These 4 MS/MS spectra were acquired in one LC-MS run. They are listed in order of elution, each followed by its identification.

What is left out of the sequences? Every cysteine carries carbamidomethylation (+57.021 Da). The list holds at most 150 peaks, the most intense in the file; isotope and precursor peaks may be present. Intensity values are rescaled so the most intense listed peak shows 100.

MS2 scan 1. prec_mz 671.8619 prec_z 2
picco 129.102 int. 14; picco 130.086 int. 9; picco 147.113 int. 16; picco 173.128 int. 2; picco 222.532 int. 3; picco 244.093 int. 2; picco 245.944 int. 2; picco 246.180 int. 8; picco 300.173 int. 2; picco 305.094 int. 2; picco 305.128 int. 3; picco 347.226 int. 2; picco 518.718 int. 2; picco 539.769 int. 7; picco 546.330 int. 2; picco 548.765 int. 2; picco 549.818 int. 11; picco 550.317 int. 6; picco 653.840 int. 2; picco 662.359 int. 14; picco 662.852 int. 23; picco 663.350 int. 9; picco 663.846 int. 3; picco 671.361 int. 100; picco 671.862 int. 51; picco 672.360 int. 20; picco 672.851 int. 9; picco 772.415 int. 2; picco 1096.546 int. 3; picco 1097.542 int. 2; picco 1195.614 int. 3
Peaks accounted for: 147.113 -> y1 +K, 246.180 -> y2 +V, 347.226 -> y3 +T, 546.330 -> y6 +AGA, 772.415 -> y8 +PE, 549.818 -> y11^2 +IGR, 244.093 -> b2 +QD, 1096.546 -> b11, 548.765 -> b11^2, 1195.614 -> b12 +V, 129.102 -> y1-H2O, 130.086 -> y1-NH3, 539.769 -> b11-H2O^2, 662.359 -> precursor-H2O^2, 662.852 -> precursor-NH3^2, 671.361 -> precursor^2, 550.317 -> y11^2+i, 663.350 -> precursor-NH3^2+i, 663.846 -> precursor-NH3^2+2i, 671.862 -> precursor^2+i, 672.360 -> precursor^2+2i, 1097.542 -> b11+i
Assignment: QDIGRPEAGATVK isolated at M+1, 0.99

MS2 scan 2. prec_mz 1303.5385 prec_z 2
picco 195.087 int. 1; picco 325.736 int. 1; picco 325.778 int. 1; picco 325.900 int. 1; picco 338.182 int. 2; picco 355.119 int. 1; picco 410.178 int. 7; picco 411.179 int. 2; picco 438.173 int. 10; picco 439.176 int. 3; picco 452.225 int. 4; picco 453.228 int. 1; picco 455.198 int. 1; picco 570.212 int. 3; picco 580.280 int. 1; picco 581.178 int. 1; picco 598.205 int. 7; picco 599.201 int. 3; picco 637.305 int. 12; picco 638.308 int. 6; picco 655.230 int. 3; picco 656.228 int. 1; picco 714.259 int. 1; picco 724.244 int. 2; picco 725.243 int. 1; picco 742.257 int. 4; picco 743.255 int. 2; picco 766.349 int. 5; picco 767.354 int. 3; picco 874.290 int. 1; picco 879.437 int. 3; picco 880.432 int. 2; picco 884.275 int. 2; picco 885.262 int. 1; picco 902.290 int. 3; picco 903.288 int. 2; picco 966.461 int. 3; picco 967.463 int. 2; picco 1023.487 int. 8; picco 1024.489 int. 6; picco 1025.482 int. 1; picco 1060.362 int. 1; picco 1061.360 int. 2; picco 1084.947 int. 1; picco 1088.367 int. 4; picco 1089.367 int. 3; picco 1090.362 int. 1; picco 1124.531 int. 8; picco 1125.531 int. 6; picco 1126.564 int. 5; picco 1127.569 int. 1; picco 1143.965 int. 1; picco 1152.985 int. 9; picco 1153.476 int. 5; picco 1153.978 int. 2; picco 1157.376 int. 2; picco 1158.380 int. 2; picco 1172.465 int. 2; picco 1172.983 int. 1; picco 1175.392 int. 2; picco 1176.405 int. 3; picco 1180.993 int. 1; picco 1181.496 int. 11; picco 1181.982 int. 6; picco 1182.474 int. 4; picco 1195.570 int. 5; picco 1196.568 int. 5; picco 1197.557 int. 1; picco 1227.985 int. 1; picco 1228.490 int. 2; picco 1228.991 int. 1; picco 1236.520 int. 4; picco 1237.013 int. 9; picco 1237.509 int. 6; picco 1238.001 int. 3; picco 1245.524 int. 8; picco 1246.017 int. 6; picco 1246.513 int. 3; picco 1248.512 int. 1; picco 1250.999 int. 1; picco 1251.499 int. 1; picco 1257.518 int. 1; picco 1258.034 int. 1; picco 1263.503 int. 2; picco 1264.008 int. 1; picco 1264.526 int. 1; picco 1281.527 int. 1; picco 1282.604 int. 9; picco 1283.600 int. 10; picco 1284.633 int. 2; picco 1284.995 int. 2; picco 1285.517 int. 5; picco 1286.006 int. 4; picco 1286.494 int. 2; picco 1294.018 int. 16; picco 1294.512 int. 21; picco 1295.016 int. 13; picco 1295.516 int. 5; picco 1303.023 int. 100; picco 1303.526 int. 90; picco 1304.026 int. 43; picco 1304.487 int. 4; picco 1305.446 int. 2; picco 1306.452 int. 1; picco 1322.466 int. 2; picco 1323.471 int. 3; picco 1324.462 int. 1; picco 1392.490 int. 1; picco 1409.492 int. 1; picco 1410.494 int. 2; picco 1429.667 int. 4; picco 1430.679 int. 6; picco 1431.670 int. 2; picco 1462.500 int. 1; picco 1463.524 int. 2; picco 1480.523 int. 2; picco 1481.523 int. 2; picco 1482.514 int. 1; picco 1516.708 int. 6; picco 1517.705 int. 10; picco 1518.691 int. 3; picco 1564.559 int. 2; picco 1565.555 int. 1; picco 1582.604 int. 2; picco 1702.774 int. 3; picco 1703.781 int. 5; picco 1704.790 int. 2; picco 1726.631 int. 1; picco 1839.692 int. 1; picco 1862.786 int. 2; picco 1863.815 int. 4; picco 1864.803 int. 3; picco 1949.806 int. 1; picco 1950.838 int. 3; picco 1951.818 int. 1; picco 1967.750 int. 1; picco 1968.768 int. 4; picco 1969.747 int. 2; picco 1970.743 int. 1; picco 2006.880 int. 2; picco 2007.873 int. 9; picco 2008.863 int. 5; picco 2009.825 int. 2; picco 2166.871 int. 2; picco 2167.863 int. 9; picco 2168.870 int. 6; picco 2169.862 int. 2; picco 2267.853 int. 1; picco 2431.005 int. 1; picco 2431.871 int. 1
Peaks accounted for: 338.182 -> y2 +YR, 452.225 -> y3 +N, 580.280 -> y4 +Q, 637.305 -> y5 +G, 766.349 -> y6 +E, 879.437 -> y7 +L, 966.461 -> y8 +S, 1023.487 -> y9 +G, 1124.531 -> y10 +T, 1195.570 -> y11 +A, 1282.604 -> y12 +S, 1429.667 -> y13 +F, 1516.708 -> y14 +S, 1702.774 -> y15 +W, 1862.786 -> y16 +C, 2006.880 -> y18 +GS, 2166.871 -> y19 +C, 1180.993 -> y21^2 +GH, 438.173 -> b4, 598.205 -> b5 +C, 655.230 -> b6 +G, 742.257 -> b7 +S, 902.290 -> b8 +C, 1088.367 -> b9 +W, 1175.392 -> b10 +S, 1322.466 -> b11 +F, 1409.492 -> b12 +S, 1480.523 -> b13 +A, 1967.750 -> b18, 1143.965 -> y20-NH3^2, 1172.465 -> y21-NH3^2, 1236.520 -> y22-NH3^2, 581.178 -> b5-NH3, 724.244 -> b7-H2O, 884.275 -> b8-H2O, 885.262 -> b8-NH3, 1157.376 -> b10-H2O, 1158.380 -> b10-NH3, 1305.446 -> b11-NH3, 1392.490 -> b12-NH3, 1463.524 -> b13-NH3, 1564.559 -> b14-NH3, 410.178 -> a4, 570.212 -> a5, 714.259 -> a7, 874.290 -> a8, 1294.018 -> precursor-NH3^2, 195.087 -> internal GH, 355.119 -> internal GHC, 411.179 -> a4+i, 439.176 -> b4+i, 453.228 -> y3+i, 638.308 -> y5+i, 656.228 -> b6+i, 725.243 -> b7-H2O+i, 743.255 -> b7+i, 767.354 -> y6+i, 903.288 -> b8+i, 967.463 -> y8+i, 1024.489 -> y9+i, 1089.367 -> b9+i, 1090.362 -> b9+2i, 1125.531 -> y10+i, 1176.405 -> b10+i, 1181.496 -> y21^2+i, 1196.568 -> y11+i, 1237.013 -> y22-NH3^2+i, 1237.509 -> y22-NH3^2+2i, 1238.001 -> y22-NH3^2+3i, 1283.600 -> y12+i, 1294.512 -> precursor-NH3^2+i, 1295.016 -> precursor-NH3^2+2i, 1295.516 -> precursor-NH3^2+3i, 1306.452 -> b11-NH3+i, 1323.471 -> b11+i, 1410.494 -> b12+i, 1430.679 -> y13+i, 1481.523 -> b13+i, 1482.514 -> b13+2i, 1517.705 -> y14+i, 1565.555 -> b14-NH3+i, 1703.781 -> y15+i, 1704.790 -> y15+2i, 1968.768 -> b18+i, 2007.873 -> y18+i, 2008.863 -> y18+2i, 2167.863 -> y19+i, 2168.870 -> y19+2i, 2169.862 -> y19+3i
Assignment: DQGHCGSCWSFSATGSLEGQNYR isolated at M+2, 0.99

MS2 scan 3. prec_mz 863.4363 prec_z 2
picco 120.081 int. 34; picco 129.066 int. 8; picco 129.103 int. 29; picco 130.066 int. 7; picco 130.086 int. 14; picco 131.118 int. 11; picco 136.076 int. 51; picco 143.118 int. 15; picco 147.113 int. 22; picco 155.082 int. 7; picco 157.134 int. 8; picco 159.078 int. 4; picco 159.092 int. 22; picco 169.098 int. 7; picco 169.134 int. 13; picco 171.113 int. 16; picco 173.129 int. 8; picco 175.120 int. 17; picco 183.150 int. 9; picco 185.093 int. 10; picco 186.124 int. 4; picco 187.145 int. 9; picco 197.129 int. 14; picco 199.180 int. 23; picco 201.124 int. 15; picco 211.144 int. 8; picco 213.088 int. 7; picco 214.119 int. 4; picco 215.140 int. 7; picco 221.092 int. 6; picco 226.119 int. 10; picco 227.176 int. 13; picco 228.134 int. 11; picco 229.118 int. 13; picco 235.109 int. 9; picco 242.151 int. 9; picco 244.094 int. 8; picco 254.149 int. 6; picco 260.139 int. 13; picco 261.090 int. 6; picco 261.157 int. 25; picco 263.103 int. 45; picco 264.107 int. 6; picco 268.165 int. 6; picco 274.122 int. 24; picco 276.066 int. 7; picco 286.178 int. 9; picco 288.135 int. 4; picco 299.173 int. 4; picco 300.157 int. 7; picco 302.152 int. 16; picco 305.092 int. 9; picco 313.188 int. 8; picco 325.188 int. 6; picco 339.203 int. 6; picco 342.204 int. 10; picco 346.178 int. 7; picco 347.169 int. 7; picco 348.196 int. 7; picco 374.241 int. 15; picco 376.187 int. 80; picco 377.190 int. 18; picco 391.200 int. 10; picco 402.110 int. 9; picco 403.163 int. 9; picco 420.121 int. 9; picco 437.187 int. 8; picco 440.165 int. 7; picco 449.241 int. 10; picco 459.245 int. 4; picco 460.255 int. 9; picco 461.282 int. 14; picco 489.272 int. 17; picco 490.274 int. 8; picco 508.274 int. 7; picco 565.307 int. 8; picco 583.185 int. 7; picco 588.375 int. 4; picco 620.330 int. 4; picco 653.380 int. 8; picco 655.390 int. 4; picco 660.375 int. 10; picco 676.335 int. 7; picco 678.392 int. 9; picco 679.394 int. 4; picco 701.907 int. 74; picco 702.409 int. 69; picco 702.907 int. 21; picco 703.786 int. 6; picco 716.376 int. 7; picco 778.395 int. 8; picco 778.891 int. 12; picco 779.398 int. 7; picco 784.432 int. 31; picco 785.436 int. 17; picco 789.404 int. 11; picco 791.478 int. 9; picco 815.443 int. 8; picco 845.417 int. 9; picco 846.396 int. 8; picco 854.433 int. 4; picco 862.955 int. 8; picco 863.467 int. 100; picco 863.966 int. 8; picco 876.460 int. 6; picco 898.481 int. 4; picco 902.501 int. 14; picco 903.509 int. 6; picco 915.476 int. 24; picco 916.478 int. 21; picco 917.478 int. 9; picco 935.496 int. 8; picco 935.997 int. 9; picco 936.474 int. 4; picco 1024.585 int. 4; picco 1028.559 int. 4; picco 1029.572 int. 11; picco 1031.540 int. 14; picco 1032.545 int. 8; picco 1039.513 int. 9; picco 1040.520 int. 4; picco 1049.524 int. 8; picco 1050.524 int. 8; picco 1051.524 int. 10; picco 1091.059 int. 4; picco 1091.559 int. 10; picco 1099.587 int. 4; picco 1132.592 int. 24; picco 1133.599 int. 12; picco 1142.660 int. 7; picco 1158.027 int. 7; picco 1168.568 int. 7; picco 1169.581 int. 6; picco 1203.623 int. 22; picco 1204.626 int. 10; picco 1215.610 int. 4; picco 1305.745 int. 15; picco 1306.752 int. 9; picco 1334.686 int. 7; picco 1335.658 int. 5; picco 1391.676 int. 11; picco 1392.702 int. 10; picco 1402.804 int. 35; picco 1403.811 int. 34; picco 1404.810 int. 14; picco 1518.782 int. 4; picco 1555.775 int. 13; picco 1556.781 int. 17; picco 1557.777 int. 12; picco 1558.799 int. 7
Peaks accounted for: 175.120 -> y1 +R, 347.169 -> y3 +GD, 460.255 -> y4 +L, 660.375 -> y6 +SI, 789.404 -> y7 +E, 902.501 -> y8 +L, 1031.540 -> y9 +E, 1132.592 -> y10 +T, 1203.623 -> y11 +A, 1334.686 -> y12 +M, 1391.676 -> y13 +G, 171.113 -> b2 +AV, 391.200 -> b4 +YG, 143.118 -> a2, 854.433 -> precursor-NH3^2, 136.076 -> Imm-Y, 903.509 -> y8+i, 1032.545 -> y9+i, 1133.599 -> y10+i, 1204.626 -> y11+i
Assignment: AVYGMATELESILGDR isolated at M+1, 0.90

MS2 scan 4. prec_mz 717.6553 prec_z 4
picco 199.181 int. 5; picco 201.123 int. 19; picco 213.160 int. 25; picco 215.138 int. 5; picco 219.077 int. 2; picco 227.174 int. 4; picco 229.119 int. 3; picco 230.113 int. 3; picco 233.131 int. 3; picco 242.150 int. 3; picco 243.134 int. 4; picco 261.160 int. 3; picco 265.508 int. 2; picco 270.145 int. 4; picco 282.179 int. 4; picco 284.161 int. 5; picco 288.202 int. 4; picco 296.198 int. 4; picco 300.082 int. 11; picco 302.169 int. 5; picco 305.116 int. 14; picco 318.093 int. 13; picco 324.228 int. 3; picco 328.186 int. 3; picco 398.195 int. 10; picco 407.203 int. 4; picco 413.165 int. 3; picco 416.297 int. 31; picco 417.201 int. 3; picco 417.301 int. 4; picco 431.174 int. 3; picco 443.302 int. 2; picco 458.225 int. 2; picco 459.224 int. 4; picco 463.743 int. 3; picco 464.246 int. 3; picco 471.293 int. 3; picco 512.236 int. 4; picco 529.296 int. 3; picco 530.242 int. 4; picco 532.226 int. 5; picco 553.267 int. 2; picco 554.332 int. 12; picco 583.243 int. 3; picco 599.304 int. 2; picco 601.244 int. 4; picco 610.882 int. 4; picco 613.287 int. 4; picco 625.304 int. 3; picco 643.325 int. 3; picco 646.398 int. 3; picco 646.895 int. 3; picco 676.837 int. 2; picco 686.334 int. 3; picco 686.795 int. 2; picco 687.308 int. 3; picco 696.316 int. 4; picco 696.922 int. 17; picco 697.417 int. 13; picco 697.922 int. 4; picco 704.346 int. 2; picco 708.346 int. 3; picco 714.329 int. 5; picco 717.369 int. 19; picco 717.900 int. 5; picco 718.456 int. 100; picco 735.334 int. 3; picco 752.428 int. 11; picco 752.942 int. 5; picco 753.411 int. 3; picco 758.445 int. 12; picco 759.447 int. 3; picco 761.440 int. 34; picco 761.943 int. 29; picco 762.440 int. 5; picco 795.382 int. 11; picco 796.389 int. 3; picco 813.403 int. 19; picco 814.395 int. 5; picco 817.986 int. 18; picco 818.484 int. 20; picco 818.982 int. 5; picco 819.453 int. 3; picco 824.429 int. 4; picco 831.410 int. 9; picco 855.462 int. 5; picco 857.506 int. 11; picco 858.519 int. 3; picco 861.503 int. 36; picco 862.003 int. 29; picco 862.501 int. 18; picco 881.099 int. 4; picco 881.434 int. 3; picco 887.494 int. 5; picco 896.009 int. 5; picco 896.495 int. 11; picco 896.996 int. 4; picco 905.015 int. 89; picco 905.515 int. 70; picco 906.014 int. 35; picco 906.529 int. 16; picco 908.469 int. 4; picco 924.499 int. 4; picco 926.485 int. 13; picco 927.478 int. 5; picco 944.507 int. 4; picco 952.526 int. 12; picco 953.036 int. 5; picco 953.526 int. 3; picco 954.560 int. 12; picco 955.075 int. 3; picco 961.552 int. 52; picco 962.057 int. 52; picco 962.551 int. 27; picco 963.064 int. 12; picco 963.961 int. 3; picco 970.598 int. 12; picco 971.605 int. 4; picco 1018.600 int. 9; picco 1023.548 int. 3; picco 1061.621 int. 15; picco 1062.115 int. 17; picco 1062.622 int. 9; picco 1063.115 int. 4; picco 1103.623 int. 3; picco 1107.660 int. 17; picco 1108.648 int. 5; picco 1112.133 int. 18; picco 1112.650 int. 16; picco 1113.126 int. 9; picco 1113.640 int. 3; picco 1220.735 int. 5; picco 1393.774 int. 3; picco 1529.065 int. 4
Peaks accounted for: 416.297 -> y3 +LRK, 758.445 -> y6 +NLD, 857.506 -> y7 +V, 970.598 -> y8 +L, 1107.660 -> y9 +H, 554.332 -> y9^2, 1220.735 -> y10 +L, 610.882 -> y10^2, 646.398 -> y11^2 +A, 696.922 -> y12^2 +T, 761.440 -> y13^2 +E, 817.986 -> y14^2 +L, 861.503 -> y15^2 +S, 905.015 -> y16^2 +S, 961.552 -> y17^2 +L, 1061.621 -> y19^2 +SI, 1112.133 -> y20^2 +T, 213.160 -> b2 +LV, 328.186 -> b3 +D, 530.242 -> b5 +DS, 643.325 -> b6 +L, 831.410 -> b8 +TS, 944.507 -> b9 +I, 752.428 -> y13-H2O^2, 752.942 -> y13-NH3^2, 896.009 -> y16-H2O^2, 896.495 -> y16-NH3^2, 1103.623 -> y20-NH3^2, 512.236 -> b5-H2O, 813.403 -> b8-H2O, 926.485 -> b9-H2O, 199.181 -> internal IL-CO, 201.123 -> internal SL, 215.138 -> internal LT, 227.174 -> internal IL, 229.119 -> internal LD, 243.134 -> internal LE, 284.161 -> internal SLT-H2O, 300.082 -> internal DDS-H2O, 302.169 -> internal SLT, 318.093 -> internal DDS, 431.174 -> internal DDSL, 417.301 -> y3+i, 646.895 -> y11^2+i, 697.417 -> y12^2+i, 697.922 -> y12^2+2i, 759.447 -> y6+i, 761.943 -> y13^2+i, 762.440 -> y13^2+2i, 818.484 -> y14^2+i, 818.982 -> y14^2+2i, 862.003 -> y15^2+i, 862.501 -> y15^2+2i, 896.996 -> y16-NH3^2+i, 905.515 -> y16^2+i, 906.014 -> y16^2+2i, 962.057 -> y17^2+i, 962.551 -> y17^2+2i, 971.605 -> y8+i, 1062.115 -> y19^2+i, 1062.622 -> y19^2+2i, 1063.115 -> y19^2+3i
Assignment: LVDDSLTSILSSLETALHLVNLDLRK isolated at M+2, 0.99

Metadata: In terms of species, the sample is from Psylliodes chrysocephalus. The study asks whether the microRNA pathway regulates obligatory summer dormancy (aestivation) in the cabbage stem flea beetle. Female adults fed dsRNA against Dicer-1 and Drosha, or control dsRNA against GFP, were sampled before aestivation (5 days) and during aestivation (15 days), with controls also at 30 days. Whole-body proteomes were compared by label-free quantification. Recorded for this sample: material: whole body, adult females (pool of 4). Proteins were cut into peptides with trypsin. Acquired on Q Exactive with HCD.